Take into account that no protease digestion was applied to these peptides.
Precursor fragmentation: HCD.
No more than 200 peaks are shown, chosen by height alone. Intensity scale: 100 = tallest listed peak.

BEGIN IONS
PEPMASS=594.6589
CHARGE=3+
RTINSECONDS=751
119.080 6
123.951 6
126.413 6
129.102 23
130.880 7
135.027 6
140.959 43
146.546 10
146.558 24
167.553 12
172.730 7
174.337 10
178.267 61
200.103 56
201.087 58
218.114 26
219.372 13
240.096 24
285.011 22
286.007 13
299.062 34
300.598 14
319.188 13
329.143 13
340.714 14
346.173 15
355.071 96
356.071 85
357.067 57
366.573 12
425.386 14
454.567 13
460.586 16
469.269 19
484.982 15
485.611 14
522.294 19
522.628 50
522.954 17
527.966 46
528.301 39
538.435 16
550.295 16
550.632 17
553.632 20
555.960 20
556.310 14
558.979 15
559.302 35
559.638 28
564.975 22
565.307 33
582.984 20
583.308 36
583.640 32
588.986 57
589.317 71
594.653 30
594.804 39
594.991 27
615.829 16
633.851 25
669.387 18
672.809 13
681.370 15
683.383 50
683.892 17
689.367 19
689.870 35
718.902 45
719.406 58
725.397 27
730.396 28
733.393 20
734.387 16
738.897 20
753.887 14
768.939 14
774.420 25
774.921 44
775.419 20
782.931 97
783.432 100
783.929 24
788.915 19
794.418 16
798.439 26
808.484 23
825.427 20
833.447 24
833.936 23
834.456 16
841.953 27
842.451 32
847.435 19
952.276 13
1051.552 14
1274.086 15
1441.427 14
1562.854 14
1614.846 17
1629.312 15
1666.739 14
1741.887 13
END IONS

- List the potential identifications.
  {"VSKLRSHENKSVAQQA": 0.99}

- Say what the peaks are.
  y2	218.114
y3	346.173
y13++	734.387
y14++	798.439
y15++	841.953
b7	808.484
b8++	469.269
b11++	633.851
b12++	683.383
b13++	718.902
b14++	782.931
y2-H2O	200.103
y2-NH3	201.087
y3-NH3	329.143
y15-NH3++	833.447
b14-NH3++	774.420
p-NH3+++	588.986
p-NH3+++ M+1	589.317
b13++ M+1	719.406
b14-NH3++ M+1	774.921
b14-NH3++ M+2	775.419
b14++ M+1	783.432
b14++ M+2	783.929
y15++ M+1	842.451

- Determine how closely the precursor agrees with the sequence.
  Calc. m/z 594.6587, error +0.3 ppm.

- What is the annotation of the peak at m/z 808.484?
  The annotation at m/z 808.484 is b7, which stands for the first 7 residues (VSKLRSH), charge 1+.

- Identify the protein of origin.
  Rap1 GTPase-GDP dissociation stimulator 1 (RAP1GDS1, P52306), residues 581 to 596.